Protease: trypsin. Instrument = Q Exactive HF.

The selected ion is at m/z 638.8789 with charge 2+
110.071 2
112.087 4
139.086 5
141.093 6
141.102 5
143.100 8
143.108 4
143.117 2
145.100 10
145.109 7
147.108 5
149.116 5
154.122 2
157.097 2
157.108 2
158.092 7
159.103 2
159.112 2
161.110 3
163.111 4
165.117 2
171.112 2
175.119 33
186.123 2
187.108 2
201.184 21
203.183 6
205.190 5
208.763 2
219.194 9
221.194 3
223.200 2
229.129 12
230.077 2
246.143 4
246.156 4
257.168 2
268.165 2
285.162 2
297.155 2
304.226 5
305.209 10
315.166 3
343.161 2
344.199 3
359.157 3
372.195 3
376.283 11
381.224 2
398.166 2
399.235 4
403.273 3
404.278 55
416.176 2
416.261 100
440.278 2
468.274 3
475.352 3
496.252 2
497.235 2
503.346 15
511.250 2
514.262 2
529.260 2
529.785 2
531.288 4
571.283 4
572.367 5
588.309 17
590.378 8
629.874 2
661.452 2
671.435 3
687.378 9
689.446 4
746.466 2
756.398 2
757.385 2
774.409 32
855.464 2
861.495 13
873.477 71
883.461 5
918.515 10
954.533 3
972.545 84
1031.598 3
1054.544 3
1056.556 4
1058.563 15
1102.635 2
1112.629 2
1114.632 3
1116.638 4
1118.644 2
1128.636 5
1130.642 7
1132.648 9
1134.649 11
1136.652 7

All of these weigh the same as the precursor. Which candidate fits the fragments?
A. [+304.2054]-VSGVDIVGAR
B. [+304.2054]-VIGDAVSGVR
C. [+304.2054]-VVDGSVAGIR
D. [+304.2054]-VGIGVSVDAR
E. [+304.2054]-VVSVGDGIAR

Chosen: E ([+304.2054]-VVSVGDGIAR). Matched fragment ions of the b and y series: 6 for A, 4 for B, 8 for C, 6 for D and 17 for E.

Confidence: 99%
Identified fragments:
immonium R-NH3 112.087
internal GI-CO 143.117
internal VG 157.097
y1-H2O 157.108
y1-NH3 158.092
internal VS-CO 159.112
internal GI 171.112
y1 175.119
internal VS 187.108
y2-NH3 229.129
internal GDG 230.077
y2 246.156
intact tag 305.209
internal GDGI 343.161
internal SVGD 359.157
a1 376.283
y4-NH3 399.235
b1 404.278
y4 416.261
a2 475.352
b2 503.346
y5-NH3 514.262
y5 531.288
y6-NH3 571.283
b3-H2O 572.367
y6 588.309
b3 590.378
parent-H2O++ 629.874
a4 661.452
b4-H2O 671.435
y7 687.378
b4 689.446
b5 746.466
y8-H2O 756.398
y8-NH3 757.385
y8 774.409
y9-H2O 855.464
b6 861.495
y9 873.477
b7 918.515
b8 1031.598
b9 1102.635